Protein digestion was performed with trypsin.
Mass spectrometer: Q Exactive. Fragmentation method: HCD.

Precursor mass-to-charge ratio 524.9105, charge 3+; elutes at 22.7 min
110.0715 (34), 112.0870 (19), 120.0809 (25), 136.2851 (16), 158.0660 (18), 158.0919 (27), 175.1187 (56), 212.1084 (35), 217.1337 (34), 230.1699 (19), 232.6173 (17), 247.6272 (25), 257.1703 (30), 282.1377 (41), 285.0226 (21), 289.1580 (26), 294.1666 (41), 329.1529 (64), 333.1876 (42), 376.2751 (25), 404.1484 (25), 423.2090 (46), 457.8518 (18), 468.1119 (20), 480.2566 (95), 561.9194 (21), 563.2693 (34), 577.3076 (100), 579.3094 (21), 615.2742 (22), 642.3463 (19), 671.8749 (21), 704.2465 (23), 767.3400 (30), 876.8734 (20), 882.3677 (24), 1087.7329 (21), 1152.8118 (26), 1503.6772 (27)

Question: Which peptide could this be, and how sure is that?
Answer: RHEASADDNPFGTR (very high, 99%)

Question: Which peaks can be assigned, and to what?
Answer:
110.0715 H immonium
112.0870 R-17 immonium
120.0809 F immonium
158.0919 y1-17
175.1187 y1
212.1084 b3^2
247.6272 b4^2
282.1377 b5-18^2
289.1580 y5^2
294.1666 b2
333.1876 y3
423.2090 b3
480.2566 y4
563.2693 b5-18
577.3076 y5
767.3400 b7
882.3677 b8

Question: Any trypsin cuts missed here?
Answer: 1 missed, following R1.

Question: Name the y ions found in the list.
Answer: y1, y3, y4 and y5.

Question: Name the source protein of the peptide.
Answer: PPFIA binding protein 1 (PPFIBP1, A0A5F9DSP9), residues 556 to 569.

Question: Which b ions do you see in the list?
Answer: b2, b3, b4, b7 and b8.